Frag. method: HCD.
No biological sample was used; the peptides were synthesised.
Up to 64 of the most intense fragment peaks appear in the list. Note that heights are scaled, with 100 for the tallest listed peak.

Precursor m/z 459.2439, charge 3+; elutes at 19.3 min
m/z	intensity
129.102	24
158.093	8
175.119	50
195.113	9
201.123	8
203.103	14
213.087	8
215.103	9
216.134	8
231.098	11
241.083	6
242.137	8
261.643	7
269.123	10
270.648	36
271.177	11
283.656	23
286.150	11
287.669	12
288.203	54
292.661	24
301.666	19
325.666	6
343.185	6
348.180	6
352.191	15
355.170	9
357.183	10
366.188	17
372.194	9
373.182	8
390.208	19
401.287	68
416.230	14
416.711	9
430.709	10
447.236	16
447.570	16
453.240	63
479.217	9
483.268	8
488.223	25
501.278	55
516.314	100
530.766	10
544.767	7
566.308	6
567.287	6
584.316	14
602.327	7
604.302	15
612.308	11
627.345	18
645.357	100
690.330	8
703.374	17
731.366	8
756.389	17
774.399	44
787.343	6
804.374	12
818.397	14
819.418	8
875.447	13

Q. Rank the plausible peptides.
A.
- ERSKTEEDILR (99%)

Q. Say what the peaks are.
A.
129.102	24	n/a
158.093	8	y1-NH3
175.119	50	y1
195.113	9	n/a
201.123	8	n/a
203.103	14	TE-CO internal
213.087	8	TE-H2O internal
215.103	9	n/a
216.134	8	SK internal
231.098	11	TE internal
241.083	6	n/a
242.137	8	b4-H2O++
261.643	7	n/a
269.123	10	b2-NH3
270.648	36	n/a
271.177	11	y2-NH3
283.656	23	n/a
286.150	11	b2
287.669	12	n/a
288.203	54	y2
292.661	24	b5-H2O++
301.666	19	b5++
325.666	6	n/a
343.185	6	n/a
348.180	6	n/a
352.191	15	n/a
355.170	9	b3-H2O
357.183	10	b6-H2O++
366.188	17	b6++
372.194	9	n/a
373.182	8	b3
390.208	19	n/a
401.287	68	y3
416.230	14	y10+++
416.711	9	n/a
430.709	10	b7++
447.236	16	n/a
447.570	16	n/a
453.240	63	p-H2O+++
479.217	9	b8-H2O++
483.268	8	b4-H2O
488.223	25	b8++
501.278	55	b4
516.314	100	y4
530.766	10	n/a
544.767	7	b9++
566.308	6	n/a
567.287	6	n/a
584.316	14	b5-H2O
602.327	7	b5
604.302	15	n/a
612.308	11	n/a
627.345	18	y5-H2O
645.357	100	y5
690.330	8	n/a
703.374	17	a6
731.366	8	b6
756.389	17	y6-H2O
774.399	44	y6
787.343	6	n/a
804.374	12	n/a
818.397	14	n/a
819.418	8	n/a
875.447	13	y7